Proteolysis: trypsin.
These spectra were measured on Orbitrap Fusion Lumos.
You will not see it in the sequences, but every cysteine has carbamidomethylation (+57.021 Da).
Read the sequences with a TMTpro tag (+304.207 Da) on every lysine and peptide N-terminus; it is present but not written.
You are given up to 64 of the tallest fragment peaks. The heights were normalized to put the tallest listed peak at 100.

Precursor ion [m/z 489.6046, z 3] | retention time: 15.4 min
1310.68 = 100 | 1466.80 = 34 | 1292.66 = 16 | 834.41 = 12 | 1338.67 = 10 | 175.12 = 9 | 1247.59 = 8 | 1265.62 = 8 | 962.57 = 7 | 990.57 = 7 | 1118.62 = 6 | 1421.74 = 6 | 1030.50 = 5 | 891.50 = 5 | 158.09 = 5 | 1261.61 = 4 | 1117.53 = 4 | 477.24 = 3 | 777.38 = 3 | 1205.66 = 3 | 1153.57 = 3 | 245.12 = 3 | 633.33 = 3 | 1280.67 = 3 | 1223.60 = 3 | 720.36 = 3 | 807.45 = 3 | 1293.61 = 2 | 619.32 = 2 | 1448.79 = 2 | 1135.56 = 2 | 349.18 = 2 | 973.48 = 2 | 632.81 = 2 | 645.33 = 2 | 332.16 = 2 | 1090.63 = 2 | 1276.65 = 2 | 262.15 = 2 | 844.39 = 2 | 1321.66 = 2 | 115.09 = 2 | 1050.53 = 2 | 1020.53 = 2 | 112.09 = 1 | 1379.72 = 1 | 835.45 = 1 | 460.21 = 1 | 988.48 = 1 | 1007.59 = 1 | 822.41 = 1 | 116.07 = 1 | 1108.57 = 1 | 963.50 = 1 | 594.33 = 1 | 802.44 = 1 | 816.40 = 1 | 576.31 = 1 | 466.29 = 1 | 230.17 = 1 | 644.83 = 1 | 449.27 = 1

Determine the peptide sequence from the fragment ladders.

Converting the precursor at m/z 489.6046 (3+) to neutral mass gives 1465.792 Da.

Starting from water plus a proton (19.018), the y series reads from the C-terminus:
y1 175.12: +156.10 = R
y2 262.15: +87.03 = S
y3 349.18: +87.03 = S
y4 477.24: +128.06 = Q
y5 576.31: +99.07 = V
y6 633.33: +57.02 = G
y7 720.36: +87.03 = S
y8 777.38: +57.02 = G
y9 834.41: +57.03 = G
From the final y ion to the full peptide (MH+): 632.39 = a stretch that the mass alone does not identify

b-ion series, N-terminus onward, starting at 1.007 (a proton):
b2 449.27: +448.26 = tentatively G + S, after taking off the terminal +304.21, order unknown
b(n) 891.50: +442.23 = a stretch that the mass alone does not identify
b(n) 990.57: +99.07 = V
b(n) 1118.62: +128.05 = Q
b(n) 1205.66: +87.04 = S
Difference between MH+ less water and the last b ion: 243.13 = tentatively R + S, order unknown

b 449.27 plus y 834.41 differs from the neutral mass plus two protons by 184.13 = tentatively A + L/I, order unknown

Together the steps give [448.26 Da][184.13 Da]GGSGVQSSR, with each open stretch written as its mass.

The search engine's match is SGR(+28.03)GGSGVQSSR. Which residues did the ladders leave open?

448.26 = (+304.21)-SG (calculated 448.261)
184.13 = R(+28.03) (calculated 184.132)
Peptide mass: 1465.792 Da (calculated).

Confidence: highly likely
Assignments:
175.12 y1
262.15 y2
349.18 y3
477.24 y4
576.31 y5
633.33 y6
720.36 y7
777.38 y8
834.41 y9
449.27 b2
891.50 b7
990.57 b8
1118.62 b9
1205.66 b10
158.09 y1-NH3
245.12 y2-NH3
332.16 y3-NH3
460.21 y4-NH3
816.40 y9-H2O
594.33 b10-H2O++
962.57 a8
1090.63 a9
1466.80 parent
112.09 R-NH3 immonium